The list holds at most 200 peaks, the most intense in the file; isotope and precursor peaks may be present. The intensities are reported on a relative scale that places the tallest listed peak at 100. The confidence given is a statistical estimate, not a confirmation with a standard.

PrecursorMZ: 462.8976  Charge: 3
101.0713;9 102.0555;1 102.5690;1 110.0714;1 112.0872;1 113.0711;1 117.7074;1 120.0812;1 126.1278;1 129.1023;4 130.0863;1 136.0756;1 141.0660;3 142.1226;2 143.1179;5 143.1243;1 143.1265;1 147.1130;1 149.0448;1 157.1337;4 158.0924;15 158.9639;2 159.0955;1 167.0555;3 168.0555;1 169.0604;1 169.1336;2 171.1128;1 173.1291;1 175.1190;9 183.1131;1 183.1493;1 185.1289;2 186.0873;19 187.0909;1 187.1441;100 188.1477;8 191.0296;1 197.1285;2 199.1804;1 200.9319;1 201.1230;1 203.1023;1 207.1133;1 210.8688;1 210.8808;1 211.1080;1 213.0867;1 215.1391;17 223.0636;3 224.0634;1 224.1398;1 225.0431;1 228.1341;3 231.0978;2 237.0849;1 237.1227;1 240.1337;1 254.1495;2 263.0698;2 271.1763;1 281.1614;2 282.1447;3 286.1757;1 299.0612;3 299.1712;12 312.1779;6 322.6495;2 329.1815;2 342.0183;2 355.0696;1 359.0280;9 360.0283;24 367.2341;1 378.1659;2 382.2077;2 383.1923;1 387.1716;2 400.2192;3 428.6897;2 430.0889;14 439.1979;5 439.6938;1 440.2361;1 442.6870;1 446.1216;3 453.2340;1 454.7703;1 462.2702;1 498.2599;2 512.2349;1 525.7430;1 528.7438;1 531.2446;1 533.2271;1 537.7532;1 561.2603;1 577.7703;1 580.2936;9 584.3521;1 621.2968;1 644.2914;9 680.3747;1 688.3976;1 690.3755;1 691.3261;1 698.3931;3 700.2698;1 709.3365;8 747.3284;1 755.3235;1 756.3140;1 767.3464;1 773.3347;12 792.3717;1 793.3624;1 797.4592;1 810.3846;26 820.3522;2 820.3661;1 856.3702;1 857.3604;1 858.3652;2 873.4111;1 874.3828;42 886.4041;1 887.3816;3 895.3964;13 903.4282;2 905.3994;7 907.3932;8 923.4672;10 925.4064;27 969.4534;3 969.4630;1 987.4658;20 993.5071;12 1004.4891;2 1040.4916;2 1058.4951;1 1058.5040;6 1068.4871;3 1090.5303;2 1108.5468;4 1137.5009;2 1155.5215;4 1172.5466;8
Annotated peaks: y1 = 175.1190, y2 = 312.1779, y3 = 440.2361, y5 = 644.2914, y5^2+ = 322.6495, y6 = 773.3347, y6^2+ = 387.1716, y7 = 874.3828, y8 = 987.4658, y9 = 1058.5040, y10 = 1172.5466, b2 = 215.1391, b3 = 329.1815, b4 = 400.2192, y1-17 = 158.0924, y5-64 = 580.2936, y6-64 = 709.3365, y6-18 = 755.3235, y6-17 = 756.3140, y6-18^2+ = 378.1659, y7-64 = 810.3846, y7-18 = 856.3702, y7-17 = 857.3604, y7-18^2+ = 428.6897, y8-64 = 923.4672, y8-18 = 969.4534, y9-18 = 1040.4916, y10-64 = 1108.5468, y10-17 = 1155.5215, y10-18^2+ = 577.7703, b2-18 = 197.1285, b4-18 = 382.2077, b4-17 = 383.1923, a2 = 187.1441, int. AL-28 = 157.1337, int. AL = 185.1289, int. NA = 186.0873, int. TE-28 = 203.1023, int. TE-18 = 213.0867, int. LN = 228.1341, int. TE = 231.0978, int. ALT = 286.1757, int. LNA = 299.1712, imm(Q) = 101.0713, imm(E) = 102.0555, imm(H) = 110.0714, imm(R-17) = 112.0872, y1-17 13C = 159.0955, int. NA 13C = 187.0909, a2 13C = 188.1477
Best candidate: TLNALTEM[+15.9949]GQHR
Confidence: 99%
Mods: oxidation on M8
Error: -0.8 ppm
Explained intensity: 63%
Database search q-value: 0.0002
Source protein: DUF2070 domain-containing protein (NCAV_0774, A0A2K5AQQ2)
Organism: Candidatus Nitrosocaldus
Neutral mass: 1385.671 Da

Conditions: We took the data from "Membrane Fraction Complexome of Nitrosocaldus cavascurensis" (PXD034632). The analysed material came from Candidatus Nitrosocaldus cavascurensis. The sample: material: cell membrane fraction; medium: freshwater medium with 1 mM ammonium chloride and 1 mM pyruvate; setting: bioreactor batch culture at 68 °C, pH 7.0; extract: n-dodecyl-beta-D-maltoside solubilized membrane proteins, blue-native PAGE gel bands. Cleaved with trypsin. Mass spectrometer used: Q Exactive HF. Multiply charged fragments may be listed at their singly charged m/z, since the data were charge-deconvoluted.